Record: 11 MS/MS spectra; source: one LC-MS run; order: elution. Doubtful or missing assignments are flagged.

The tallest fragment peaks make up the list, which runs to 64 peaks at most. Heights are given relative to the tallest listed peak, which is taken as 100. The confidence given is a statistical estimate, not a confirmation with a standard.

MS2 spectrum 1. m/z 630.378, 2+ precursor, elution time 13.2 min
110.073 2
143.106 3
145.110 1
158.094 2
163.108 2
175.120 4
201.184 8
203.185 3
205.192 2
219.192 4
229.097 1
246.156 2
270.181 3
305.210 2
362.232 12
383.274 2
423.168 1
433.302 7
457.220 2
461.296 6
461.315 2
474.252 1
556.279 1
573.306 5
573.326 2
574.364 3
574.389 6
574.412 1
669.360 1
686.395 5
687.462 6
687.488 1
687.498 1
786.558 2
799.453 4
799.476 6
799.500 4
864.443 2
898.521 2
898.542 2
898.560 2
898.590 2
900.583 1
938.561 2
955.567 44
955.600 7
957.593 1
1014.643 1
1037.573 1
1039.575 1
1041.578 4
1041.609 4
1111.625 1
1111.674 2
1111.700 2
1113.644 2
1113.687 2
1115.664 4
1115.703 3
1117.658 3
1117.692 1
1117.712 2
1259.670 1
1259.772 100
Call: [iTRAQ8plex]-GVLIVNNAR
Certainty: 0.99
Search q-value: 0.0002; Measured neutral mass: 1258.741 Da; Residues the ladder does not order: V5-N6
Fragment ions:
y1-NH3: 158.09
y1: 175.12
y2: 246.16
whole tag: 305.21
b1: 362.23
a2: 433.30
y4-NH3: 457.22
b2: 461.30
y5-NH3: 556.28
y5: 573.31
b3: 574.39
y6-NH3: 669.36
y6: 686.40
b4: 687.46
y7: 799.48
y8: 898.54
b6: 900.58
b7: 1014.64
precursor: 1259.77

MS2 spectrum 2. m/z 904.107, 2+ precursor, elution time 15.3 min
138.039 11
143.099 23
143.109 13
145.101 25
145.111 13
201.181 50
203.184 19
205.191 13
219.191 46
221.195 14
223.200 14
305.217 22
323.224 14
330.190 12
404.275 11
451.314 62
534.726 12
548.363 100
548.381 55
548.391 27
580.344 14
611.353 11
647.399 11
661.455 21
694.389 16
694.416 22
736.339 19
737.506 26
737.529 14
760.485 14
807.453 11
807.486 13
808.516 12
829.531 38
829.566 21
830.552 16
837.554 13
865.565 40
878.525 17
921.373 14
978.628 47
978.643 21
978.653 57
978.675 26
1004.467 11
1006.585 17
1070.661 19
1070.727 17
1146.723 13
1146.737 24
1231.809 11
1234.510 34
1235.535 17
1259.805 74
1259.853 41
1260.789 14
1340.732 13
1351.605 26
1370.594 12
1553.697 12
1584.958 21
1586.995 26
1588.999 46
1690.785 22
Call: [iTRAQ8plex]-K[iTRAQ8plex]GAIPALPK[iTRAQ8plex]
Certainty: 0.99
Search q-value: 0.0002; Measured neutral mass: 1806.199 Da; Residues the ladder does not order: G2-A3, P5-A6
Fragment ions:
y1: 451.31
y2: 548.36
y3: 661.46
b1: 737.51
y5: 829.53
a3: 837.55
b3: 865.57
b4: 978.65
y8: 1070.66
b6: 1146.74
b7: 1259.85

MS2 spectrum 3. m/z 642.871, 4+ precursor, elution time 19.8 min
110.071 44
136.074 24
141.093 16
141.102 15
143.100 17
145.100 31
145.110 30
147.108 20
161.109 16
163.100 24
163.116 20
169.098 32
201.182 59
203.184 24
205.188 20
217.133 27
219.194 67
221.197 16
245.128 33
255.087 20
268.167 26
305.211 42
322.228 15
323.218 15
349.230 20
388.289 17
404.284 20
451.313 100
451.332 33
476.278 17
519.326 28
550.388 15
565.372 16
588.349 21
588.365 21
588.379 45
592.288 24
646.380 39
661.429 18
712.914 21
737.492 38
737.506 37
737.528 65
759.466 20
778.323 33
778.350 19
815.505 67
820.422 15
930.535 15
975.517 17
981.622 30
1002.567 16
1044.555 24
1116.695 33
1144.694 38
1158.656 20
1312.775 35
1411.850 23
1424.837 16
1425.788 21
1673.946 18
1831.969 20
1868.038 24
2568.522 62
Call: [iTRAQ8plex]-K[iTRAQ8plex]PFYPAVINDGGLHK[iTRAQ8plex]
Certainty: 0.99
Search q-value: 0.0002; Measured neutral mass: 2567.455 Da; Residues the ladder does not order: P2-F3, P5-A6
Fragment ions:
imm(H): 110.07
imm(Y): 136.07
whole tag: 305.21
y1: 451.31
y2: 588.38
y11²⁺: 712.91
b1: 737.51
y5: 815.51
y6: 930.54
b3: 981.62
y7: 1044.56
a4: 1116.70
b4: 1144.69
b6: 1312.78
b7: 1411.85
y11: 1424.84
y14: 1831.97
b12: 1868.04

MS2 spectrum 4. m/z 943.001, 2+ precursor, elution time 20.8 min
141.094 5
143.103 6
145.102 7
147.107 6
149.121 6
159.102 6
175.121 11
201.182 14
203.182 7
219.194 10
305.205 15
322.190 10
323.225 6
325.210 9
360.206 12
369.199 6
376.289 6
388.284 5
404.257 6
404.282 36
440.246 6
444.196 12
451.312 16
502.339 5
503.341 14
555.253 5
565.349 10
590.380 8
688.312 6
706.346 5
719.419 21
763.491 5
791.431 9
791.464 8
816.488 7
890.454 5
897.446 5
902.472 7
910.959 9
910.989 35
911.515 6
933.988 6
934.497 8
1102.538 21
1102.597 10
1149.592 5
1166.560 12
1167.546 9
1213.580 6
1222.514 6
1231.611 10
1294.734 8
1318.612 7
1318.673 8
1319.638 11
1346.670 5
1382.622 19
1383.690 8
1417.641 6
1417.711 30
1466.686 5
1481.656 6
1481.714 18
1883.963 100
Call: [iTRAQ8plex]-VVSEPIEM[Oxidation]TQEFR
Certainty: 0.99
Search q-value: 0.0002; Measured neutral mass: 1883.987 Da; Residues the ladder does not order: I6-E11
Fragment ions:
y1: 175.12
y2: 322.19
a1: 376.29
b1: 404.28
b2: 503.34
b3: 590.38
b4: 719.42
b5: 816.49
precursor-CH4SO²⁺: 910.99
precursor-H2O²⁺: 933.99
precursor-NH3²⁺: 934.50
y9: 1166.56
y11: 1382.62
b10-NH3: 1417.71
y12: 1481.71

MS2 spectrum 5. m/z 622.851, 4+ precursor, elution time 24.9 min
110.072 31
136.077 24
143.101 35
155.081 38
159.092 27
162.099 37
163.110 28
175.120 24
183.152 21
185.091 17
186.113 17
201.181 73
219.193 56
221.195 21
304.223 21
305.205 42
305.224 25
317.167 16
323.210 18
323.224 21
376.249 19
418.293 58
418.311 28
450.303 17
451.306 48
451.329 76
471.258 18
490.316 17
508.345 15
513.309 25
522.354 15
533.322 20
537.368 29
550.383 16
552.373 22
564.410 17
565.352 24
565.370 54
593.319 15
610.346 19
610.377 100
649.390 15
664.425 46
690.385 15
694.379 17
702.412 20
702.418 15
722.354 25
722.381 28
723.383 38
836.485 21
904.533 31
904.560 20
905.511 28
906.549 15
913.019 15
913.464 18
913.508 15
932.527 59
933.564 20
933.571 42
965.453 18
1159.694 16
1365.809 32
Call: [iTRAQ8plex]-IFVPDGK[iTRAQ8plex]PISSEPGAPLR
Certainty: 0.90
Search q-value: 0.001; Measured neutral mass: 2487.375 Da; Residues the ladder does not order: P4-K7, P8-I9, S10-E12, G14-L17
Fragment ions:
y1: 175.12
b1: 418.29
y5: 513.31
a2: 537.37
b2: 565.37
y6: 610.38
b3: 664.43
y7-NH3: 722.38
y15²⁺: 913.02
y9: 913.46
b7: 1365.81

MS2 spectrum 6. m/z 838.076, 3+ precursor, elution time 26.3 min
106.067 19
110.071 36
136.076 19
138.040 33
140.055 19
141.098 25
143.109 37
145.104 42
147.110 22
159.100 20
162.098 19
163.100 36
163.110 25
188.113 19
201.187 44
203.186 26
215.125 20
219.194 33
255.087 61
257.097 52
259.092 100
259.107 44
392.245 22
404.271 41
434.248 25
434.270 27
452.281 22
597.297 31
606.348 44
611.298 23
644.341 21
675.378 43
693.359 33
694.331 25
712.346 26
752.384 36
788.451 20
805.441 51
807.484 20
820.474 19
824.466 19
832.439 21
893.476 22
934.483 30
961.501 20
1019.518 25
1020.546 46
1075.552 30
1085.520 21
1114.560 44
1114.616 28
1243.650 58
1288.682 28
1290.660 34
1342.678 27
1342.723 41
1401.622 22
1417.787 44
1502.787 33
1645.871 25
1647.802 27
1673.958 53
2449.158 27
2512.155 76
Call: [iTRAQ8plex]-ELEEEIENM[Oxidation]GGHLNAYTSR
Certainty: 0.90
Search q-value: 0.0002; Measured neutral mass: 2511.206 Da; Residues the ladder does not order: E1-E4, I6-N8, H12-R19
Fragment ions:
imm(H): 110.07
imm(Y): 136.08
y6-NH3: 694.33
b4: 805.44
b5: 934.48
y8: 961.50
y10: 1075.55
b8: 1290.66

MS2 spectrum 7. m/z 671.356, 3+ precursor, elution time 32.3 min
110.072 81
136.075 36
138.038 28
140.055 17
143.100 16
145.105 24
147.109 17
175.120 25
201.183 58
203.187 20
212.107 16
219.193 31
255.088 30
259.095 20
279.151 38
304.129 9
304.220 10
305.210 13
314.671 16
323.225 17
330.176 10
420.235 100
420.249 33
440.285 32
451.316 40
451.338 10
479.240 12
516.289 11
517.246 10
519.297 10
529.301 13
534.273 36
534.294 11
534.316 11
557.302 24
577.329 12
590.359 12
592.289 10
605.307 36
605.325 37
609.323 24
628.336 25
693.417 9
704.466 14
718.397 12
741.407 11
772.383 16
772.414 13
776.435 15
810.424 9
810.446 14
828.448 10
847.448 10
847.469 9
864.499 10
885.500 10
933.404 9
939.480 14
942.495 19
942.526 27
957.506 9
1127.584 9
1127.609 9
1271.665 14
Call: [iTRAQ8plex]-DHAISELGIYGTYLR
Certainty: 0.99
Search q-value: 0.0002; Measured neutral mass: 2011.046 Da; Residues the ladder does not order: I9-Y10, G11-L14
Fragment ions:
imm(H): 110.07
imm(Y): 136.08
y1: 175.12
b2²⁺: 279.15
whole tag: 305.21
b3²⁺: 314.67
b1: 420.24
y9-H2O²⁺: 519.30
a2: 529.30
y4-H2O: 534.29
b2: 557.30
y5: 609.32
b3: 628.34
b4: 741.41
b12-H2O²⁺: 772.41
b5-H2O: 810.45
b5: 828.45
y7: 885.50
b6-H2O: 939.48
y8: 942.50
b6: 957.51
b8: 1127.61
y11: 1271.67

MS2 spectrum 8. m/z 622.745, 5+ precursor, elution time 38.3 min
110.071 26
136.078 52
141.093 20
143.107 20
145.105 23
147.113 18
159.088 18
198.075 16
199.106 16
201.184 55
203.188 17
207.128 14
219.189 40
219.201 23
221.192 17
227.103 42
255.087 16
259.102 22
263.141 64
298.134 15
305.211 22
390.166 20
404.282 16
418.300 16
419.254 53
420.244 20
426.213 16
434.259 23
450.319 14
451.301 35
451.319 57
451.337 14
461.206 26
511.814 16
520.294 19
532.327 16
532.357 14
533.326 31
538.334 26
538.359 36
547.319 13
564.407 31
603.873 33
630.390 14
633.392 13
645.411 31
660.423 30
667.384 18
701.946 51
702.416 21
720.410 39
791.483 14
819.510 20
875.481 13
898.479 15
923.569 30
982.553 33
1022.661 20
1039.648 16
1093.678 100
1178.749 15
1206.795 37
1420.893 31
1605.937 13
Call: [iTRAQ8plex]-K[iTRAQ8plex]GEVALLTIAPEYAFGSSESK[iTRAQ8plex]
Certainty: 0.90
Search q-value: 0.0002; Measured neutral mass: 3108.689 Da; Residues the ladder does not order: K1-E3, I9-F15, G16-S18
Fragment ions:
imm(Y): 136.08
whole tag: 305.21
PEY internal: 390.17
y1: 451.32
b5-H2O²⁺: 538.33
y2: 538.36
b7²⁺: 660.42
y3: 667.38
b8-H2O²⁺: 701.95
y6: 898.48
b3: 923.57
b4: 1022.66
b5: 1093.68
b8: 1420.89

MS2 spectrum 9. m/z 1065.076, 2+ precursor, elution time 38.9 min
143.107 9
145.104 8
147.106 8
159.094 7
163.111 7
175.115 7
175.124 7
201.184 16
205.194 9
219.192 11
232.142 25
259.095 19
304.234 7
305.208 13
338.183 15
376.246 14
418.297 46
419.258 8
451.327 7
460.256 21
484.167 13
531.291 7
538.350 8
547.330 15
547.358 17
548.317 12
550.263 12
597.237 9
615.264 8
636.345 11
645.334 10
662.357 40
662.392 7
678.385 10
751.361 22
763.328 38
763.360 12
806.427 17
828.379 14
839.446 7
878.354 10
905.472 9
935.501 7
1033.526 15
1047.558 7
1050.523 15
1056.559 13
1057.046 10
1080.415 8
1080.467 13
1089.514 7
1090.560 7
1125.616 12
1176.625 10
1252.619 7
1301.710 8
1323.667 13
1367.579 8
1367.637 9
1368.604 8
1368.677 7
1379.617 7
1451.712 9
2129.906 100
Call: [iTRAQ8plex]-IEMQFTAVQDNPLYR
Certainty: 0.99
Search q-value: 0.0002; Measured neutral mass: 2128.137 Da; Residues the ladder does not order: F5-D10, P12-L13, Y14-R15
Fragment ions:
y2: 338.18
b1: 418.30
y4-NH3: 531.29
b2: 547.33
y4: 548.32
y5-NH3: 645.33
y5: 662.36
b3: 678.39
b4: 806.43
b5-H2O: 935.50
precursor-NH3²⁺: 1056.56
y11: 1323.67
y12: 1451.71

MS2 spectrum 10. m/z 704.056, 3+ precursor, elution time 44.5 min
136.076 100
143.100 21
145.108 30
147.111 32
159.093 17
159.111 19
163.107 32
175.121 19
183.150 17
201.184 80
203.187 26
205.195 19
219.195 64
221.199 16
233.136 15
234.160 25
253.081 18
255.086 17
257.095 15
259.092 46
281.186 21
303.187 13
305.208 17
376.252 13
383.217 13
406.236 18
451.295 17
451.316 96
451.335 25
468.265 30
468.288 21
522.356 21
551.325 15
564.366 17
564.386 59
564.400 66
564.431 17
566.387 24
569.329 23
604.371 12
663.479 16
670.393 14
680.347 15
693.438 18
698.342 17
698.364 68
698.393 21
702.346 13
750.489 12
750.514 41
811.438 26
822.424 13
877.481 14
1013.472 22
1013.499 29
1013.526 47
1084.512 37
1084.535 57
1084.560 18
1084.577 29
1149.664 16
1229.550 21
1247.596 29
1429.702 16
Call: [iTRAQ8plex]-YTELSDAYLSVLK[iTRAQ8plex]
Certainty: 0.99
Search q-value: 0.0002; Measured neutral mass: 2109.146 Da; Residues the ladder does not order: Y1-T2, S5-D6
Fragment ions:
imm(Y): 136.08
y1: 451.32
y2: 564.40
b2: 569.33
y3: 663.48
b3-H2O: 680.35
b3: 698.36
precursor-NH3³⁺: 698.39
y4: 750.51
b4: 811.44
b6: 1013.50
b7: 1084.54
b8: 1247.60
b10-H2O: 1429.70

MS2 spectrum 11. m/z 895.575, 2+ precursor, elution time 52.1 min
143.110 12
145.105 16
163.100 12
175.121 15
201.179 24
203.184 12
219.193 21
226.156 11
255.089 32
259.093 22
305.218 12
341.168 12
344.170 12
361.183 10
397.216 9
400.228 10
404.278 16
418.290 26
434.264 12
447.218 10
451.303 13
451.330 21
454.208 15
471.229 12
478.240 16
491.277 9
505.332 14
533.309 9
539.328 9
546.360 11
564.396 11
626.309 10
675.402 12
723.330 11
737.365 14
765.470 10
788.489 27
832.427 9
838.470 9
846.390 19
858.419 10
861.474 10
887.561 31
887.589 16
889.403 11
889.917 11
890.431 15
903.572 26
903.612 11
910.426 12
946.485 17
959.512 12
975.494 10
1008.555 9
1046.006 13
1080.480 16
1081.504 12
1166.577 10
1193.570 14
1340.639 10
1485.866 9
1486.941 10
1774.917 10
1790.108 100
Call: [iTRAQ8plex]-LQELVPELLK[iTRAQ8plex]
Certainty: 0.45
Lower-ranked matches: [iTRAQ8plex]-IQELVPELLK[iTRAQ8plex] (confidence 0.45)
Measured neutral mass: 1789.135 Da
Fragment ions for the first candidate:
b1: 418.29
y1: 451.33
b2: 546.36
y2: 564.40
b3: 675.40
b4: 788.49
b5: 887.56
y5: 903.57

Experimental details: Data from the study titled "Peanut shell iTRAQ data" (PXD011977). Biological source: Arachis hypogaea. Peptides were generated by digestion with trypsin. The peptides were measured on TripleTOF 5600.